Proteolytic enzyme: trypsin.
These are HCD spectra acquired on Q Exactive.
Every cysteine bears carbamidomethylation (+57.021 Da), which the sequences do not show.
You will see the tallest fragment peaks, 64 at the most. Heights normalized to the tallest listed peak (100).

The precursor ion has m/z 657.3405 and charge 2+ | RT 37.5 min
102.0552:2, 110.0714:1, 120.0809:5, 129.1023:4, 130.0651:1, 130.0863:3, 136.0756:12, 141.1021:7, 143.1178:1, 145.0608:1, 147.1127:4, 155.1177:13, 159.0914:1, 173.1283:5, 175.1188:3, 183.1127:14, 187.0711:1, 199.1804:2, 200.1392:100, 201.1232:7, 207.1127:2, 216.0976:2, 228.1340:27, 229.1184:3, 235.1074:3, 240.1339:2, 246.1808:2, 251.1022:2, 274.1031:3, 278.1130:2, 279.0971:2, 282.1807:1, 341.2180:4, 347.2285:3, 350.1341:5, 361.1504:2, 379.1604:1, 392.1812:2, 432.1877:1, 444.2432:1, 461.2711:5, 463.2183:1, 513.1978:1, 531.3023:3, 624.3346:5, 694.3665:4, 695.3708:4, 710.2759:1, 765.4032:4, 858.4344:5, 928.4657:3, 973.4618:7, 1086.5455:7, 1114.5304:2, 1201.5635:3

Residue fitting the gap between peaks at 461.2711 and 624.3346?
The interval measures 163.0635 and matches tyrosine (Y), residue mass 163.0633.

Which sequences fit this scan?
NIIDYAYNTVK (firm, 99%)

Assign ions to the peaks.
{"a2": 200.1392, "b2": 228.1340, "internal TV-H2O": 183.1127, "Y immonium": 136.0756, "y9": 1086.5455, "internal TV": 201.1232, "y8": 973.4618, "internal TV-CO": 173.1283, "y7": 858.4344, "y5": 624.3346, "y4": 461.2711, "internal DYA": 350.1341, "y1": 147.1127, "y6": 695.3708, "y1-H2O": 129.1023, "b3": 341.2180, "internal ID": 229.1184, "y3": 347.2285, "internal YA": 235.1074, "y1-NH3": 130.0863, "internal DY": 279.0971, "y2": 246.1808, "internal NT": 216.0976, "internal IDY": 392.1812, "internal YN": 278.1130, "internal YNT-H2O": 361.1504, "internal YA-CO": 207.1127, "internal DY-CO": 251.1022, "internal YNT": 379.1604, "internal IDYA": 463.2183, "internal DYAY": 513.1978, "y4-NH3": 444.2432}

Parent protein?
Exported protein, putative phage protein (VSAL_I0775, B6EH31), residues 90 to 100.

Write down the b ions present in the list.
b2 and b3.

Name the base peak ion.
The signal at m/z 200.1392 corresponds to a2, namely the first 2 residues (NI), charge 1+, minus CO.

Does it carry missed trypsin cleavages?
No, none.